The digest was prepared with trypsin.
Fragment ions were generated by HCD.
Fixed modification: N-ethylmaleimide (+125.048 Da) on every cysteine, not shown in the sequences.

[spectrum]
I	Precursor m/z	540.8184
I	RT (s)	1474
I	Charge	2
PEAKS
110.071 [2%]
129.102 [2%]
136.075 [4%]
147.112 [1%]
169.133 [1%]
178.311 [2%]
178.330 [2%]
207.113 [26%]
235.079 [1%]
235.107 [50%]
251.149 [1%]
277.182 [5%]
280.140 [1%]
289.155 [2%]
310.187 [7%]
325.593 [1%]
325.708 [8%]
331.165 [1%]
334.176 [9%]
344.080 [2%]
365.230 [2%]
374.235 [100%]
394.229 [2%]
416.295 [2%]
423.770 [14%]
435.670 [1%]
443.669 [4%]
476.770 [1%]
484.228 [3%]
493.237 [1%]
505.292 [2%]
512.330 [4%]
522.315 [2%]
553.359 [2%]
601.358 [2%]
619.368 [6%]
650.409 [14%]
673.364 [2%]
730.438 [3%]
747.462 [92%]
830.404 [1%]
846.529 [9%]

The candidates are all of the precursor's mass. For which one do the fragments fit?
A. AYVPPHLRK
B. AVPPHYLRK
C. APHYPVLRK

A fits best. For the b and y ions, the match counts are 12 for A, 3 for B and 3 for C.

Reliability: 99%
Peak assignments:
m/z 374.235: y_6(2+)
m/z 747.462: y_6
m/z 235.107: b_2
m/z 207.113: a_2
m/z 650.409: y_5
m/z 423.770: y_7(2+)
m/z 846.529: y_7
m/z 334.176: b_3
m/z 325.708: y_5(2+)
m/z 277.182: y_4(2+)
m/z 136.075: Y immonium
m/z 730.438: y_6-NH3
m/z 601.358: internal PPHLR
m/z 553.359: y_4
m/z 129.102: y_1-H2O
m/z 110.071: H immonium
m/z 416.295: y_3
m/z 147.112: y_1
m/z 251.149: internal HL